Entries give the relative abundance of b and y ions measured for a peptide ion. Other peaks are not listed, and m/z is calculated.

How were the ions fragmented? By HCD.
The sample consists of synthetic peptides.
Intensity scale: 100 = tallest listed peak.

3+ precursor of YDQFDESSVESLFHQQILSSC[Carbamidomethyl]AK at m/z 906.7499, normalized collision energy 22
279.10 (I=1) <b2>
407.16 (I=3) <b3>
554.22 (I=1) <b4>
665.33 (I=1) <y6>
669.25 (I=1) <b5>
716.37 (I=1) <y12^2+>
759.89 (I=1) <y13^2+>
798.29 (I=1) <b6>
824.41 (I=3) <y14^2+>
873.95 (I=2) <y15^2+>
906.47 (I=100) <y8>
917.46 (I=3) <y16^2+>
960.98 (I=5) <y17^2+>
1025.50 (I=4) <y18^2+>
1083.01 (I=9) <y19^2+>
1156.55 (I=9) <y20^2+>
1220.58 (I=2) <y21^2+>
1278.09 (I=1) <y22^2+>

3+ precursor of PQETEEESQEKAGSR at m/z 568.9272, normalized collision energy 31
226.12 (I=54) <b2>
259.66 (I=8) <y5^2+>
319.17 (I=16) <y3>
355.16 (I=16) <b3>
390.21 (I=24) <y4>
431.72 (I=23) <y8^2+>
456.21 (I=5) <b4>
496.24 (I=20) <y9^2+>
518.30 (I=17) <y5>
560.77 (I=23) <y10^2+>
585.25 (I=10) <b5>
625.29 (I=22) <y11^2+>
647.35 (I=13) <y6>
675.81 (I=50) <y12^2+>
714.29 (I=10) <b6>
722.32 (I=8) <b13^2+>
740.33 (I=100) <y13^2+>
775.41 (I=6) <y7>
804.36 (I=44) <y14^2+>
843.34 (I=6) <b7>
862.44 (I=12) <y8>
991.48 (I=7) <y9>

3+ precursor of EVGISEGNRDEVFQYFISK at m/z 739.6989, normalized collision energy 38
147.11 (I=31) <y1>
229.12 (I=22) <b2>
234.14 (I=100) <y2>
286.14 (I=20) <b3>
347.23 (I=32) <y3>
494.30 (I=26) <y4>
529.25 (I=1) <b10^2+>
593.77 (I=1) <b11^2+>
657.36 (I=18) <y5>
672.32 (I=3) <b7>
785.42 (I=5) <y6>
801.90 (I=8) <y13^2+>
866.42 (I=4) <y14^2+>
909.94 (I=11) <y15^2+>
932.49 (I=8) <y7>
994.99 (I=6) <y17^2+>
1057.49 (I=15) <b10>
1186.53 (I=3) <b11>
1275.63 (I=1) <y10>

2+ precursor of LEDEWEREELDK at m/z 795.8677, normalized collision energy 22
147.11 (I=47) <y1>
243.13 (I=14) <b2>
262.14 (I=44) <y2>
358.16 (I=6) <b3>
375.22 (I=29) <y3>
487.20 (I=12) <b4>
504.27 (I=15) <y4>
552.77 (I=7) <y8^2+>
608.76 (I=6) <b9^2+>
617.29 (I=57) <y9^2+>
665.30 (I=6) <b10^2+>
674.80 (I=100) <y10^2+>
722.82 (I=22) <b11^2+>
739.33 (I=13) <y11^2+>
789.41 (I=22) <y6>
1087.47 (I=11) <b8>
1104.53 (I=16) <y8>
1216.51 (I=30) <b9>
1233.57 (I=7) <y9>
1329.60 (I=40) <b10>
1348.60 (I=16) <y10>
1444.62 (I=65) <b11>

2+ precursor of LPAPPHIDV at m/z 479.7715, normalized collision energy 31
118.09 (I=3) <y1>
211.14 (I=17) <b2>
233.11 (I=6) <y2>
282.18 (I=4) <b3>
307.18 (I=10) <b6^2+>
339.18 (I=17) <y6^2+>
346.20 (I=2) <y3>
374.70 (I=1) <y7^2+>
379.23 (I=1) <b4>
421.23 (I=1) <b8^2+>
423.23 (I=40) <y8^2+>
476.29 (I=1) <b5>
483.26 (I=10) <y4>
580.31 (I=16) <y5>
613.35 (I=10) <b6>
677.36 (I=100) <y6>
748.40 (I=21) <y7>
845.45 (I=6) <y8>

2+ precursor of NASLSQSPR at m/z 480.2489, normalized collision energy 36
175.12 (I=11) <y1>
186.09 (I=47) <b2>
272.17 (I=14) <y2>
273.12 (I=7) <b3>
359.20 (I=16) <y3>
487.26 (I=21) <y4>
574.29 (I=90) <y5>
687.38 (I=50) <y6>
774.41 (I=100) <y7>
845.45 (I=8) <y8>

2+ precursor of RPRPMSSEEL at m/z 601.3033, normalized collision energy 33
132.10 (I=23) <y1>
254.16 (I=23) <b2>
410.26 (I=12) <b3>
471.23 (I=56) <b8^2+>
535.76 (I=100) <b9^2+>
948.45 (I=21) <y8>
1045.50 (I=38) <y9>

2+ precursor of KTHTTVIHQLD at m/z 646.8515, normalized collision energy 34
134.04 (I=31) <y1>
230.15 (I=13) <b2>
247.13 (I=10) <y2>
367.21 (I=14) <b3>
375.19 (I=16) <y3>
459.76 (I=54) <b8^2+>
512.25 (I=41) <y4>
523.79 (I=100) <b9^2+>
532.28 (I=25) <y9^2+>
580.33 (I=28) <b10^2+>
582.80 (I=6) <y10^2+>
668.37 (I=13) <b6>
781.46 (I=27) <b7>
825.45 (I=12) <y7>
918.52 (I=34) <b8>
926.49 (I=22) <y8>
1063.55 (I=10) <y9>
1164.60 (I=5) <y10>

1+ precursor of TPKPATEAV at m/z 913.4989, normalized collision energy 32
199.11 (I=4) <b2>
327.20 (I=31) <b3>
424.26 (I=4) <b4>
495.29 (I=19) <b5>
587.30 (I=100) <y6>
596.34 (I=10) <b6>
715.40 (I=48) <y7>
725.38 (I=29) <b7>
796.42 (I=27) <b8>
812.45 (I=13) <y8>

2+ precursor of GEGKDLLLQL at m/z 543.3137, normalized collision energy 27
132.10 (I=13) <y1>
187.07 (I=13) <b2>
244.09 (I=1) <b3>
260.16 (I=31) <y2>
300.65 (I=1) <b6^2+>
357.20 (I=5) <b7^2+>
372.19 (I=3) <b4>
373.24 (I=8) <y3>
413.74 (I=12) <b8^2+>
477.77 (I=5) <b9^2+>
486.33 (I=1) <y4>
487.21 (I=4) <b5>
514.80 (I=1) <y9^2+>
600.30 (I=19) <b6>
713.38 (I=100) <b7>
826.47 (I=68) <b8>
899.56 (I=8) <y8>
954.53 (I=12) <b9>

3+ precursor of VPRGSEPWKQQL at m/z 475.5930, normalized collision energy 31
132.10 (I=17) <y1>
197.13 (I=8) <b2>
249.15 (I=1) <b5^2+>
260.16 (I=4) <y2>
313.67 (I=8) <b6^2+>
353.23 (I=3) <b3>
362.19 (I=7) <b7^2+>
388.22 (I=4) <y3>
400.23 (I=19) <y6^2+>
455.23 (I=2) <b8^2+>
497.28 (I=15) <b5>
516.31 (I=16) <y4>
519.28 (I=2) <b9^2+>
583.31 (I=25) <b10^2+>
626.33 (I=100) <b6>
647.34 (I=11) <b11^2+>
663.35 (I=11) <y11^2+>
702.39 (I=9) <y5>
723.38 (I=8) <b7>
799.45 (I=10) <y6>
909.46 (I=22) <b8>
928.49 (I=1) <y7>
1037.55 (I=8) <b9>

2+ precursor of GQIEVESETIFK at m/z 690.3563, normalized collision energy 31
147.11 (I=11) <y1>
186.09 (I=100) <b2>
294.18 (I=19) <y2>
299.17 (I=16) <b3>
407.27 (I=7) <y3>
428.21 (I=9) <b4>
508.31 (I=11) <y4>
527.28 (I=2) <b5>
597.82 (I=2) <y10^2+>
637.36 (I=6) <y5>
656.33 (I=4) <b6>
724.39 (I=20) <y6>
853.43 (I=38) <y7>
952.50 (I=41) <y8>
1081.54 (I=46) <y9>
1194.63 (I=22) <y10>

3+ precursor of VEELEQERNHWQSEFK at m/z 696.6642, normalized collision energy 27
147.11 (I=7) <y1>
229.12 (I=43) <b2>
294.18 (I=23) <y2>
358.16 (I=16) <b3>
471.24 (I=3) <b4>
481.23 (I=2) <y7^2+>
510.26 (I=3) <y4>
564.27 (I=2) <b9^2+>
600.29 (I=2) <b5>
616.30 (I=6) <y9^2+>
632.80 (I=7) <b10^2+>
638.31 (I=6) <y5>
680.82 (I=4) <y10^2+>
725.84 (I=4) <b11^2+>
744.85 (I=13) <y11^2+>
789.87 (I=5) <b12^2+>
809.37 (I=26) <y12^2+>
824.39 (I=8) <y6>
833.38 (I=2) <b13^2+>
857.39 (I=6) <b7>
865.92 (I=40) <y13^2+>
897.91 (I=27) <b14^2+>
930.44 (I=100) <y14^2+>
971.44 (I=6) <b15^2+>
994.96 (I=53) <y15^2+>
1127.53 (I=2) <b9>
1264.59 (I=2) <b10>